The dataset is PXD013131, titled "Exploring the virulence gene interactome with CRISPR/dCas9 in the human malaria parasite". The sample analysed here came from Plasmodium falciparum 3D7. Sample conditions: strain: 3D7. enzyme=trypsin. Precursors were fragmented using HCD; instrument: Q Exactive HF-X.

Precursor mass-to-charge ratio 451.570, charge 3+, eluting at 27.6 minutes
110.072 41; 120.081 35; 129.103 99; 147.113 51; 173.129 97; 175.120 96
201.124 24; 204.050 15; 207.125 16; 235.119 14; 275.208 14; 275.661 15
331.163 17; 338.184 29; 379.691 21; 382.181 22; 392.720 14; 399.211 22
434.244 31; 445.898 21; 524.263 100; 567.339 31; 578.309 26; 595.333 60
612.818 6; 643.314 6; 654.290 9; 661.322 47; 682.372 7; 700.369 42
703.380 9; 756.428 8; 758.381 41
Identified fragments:
175.120 y_1
338.184 y_2
524.263 y_3
661.322 y_4
331.163 y_4(2+)
758.381 y_5
379.691 y_5(2+)
612.818 y_9(2+)
399.211 b_3
595.333 b_5
643.314 y_4-H2O
382.181 b_3-NH3
578.309 b_5-NH3
567.339 a_5
445.898 precursor-NH3(3+)
207.125 internal PH-CO
235.119 internal PH
110.072 immonium H
Proposed peptide: QNRPVPHWYR
Estimated probability: 99%
Monoisotopic mass: 1351.6898 Da; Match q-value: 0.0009; Protein: 60S ribosomal protein L39 (PF3D7_0611700, C0H4H3); Position in protein: 19-28; Species: Plasmodium falciparum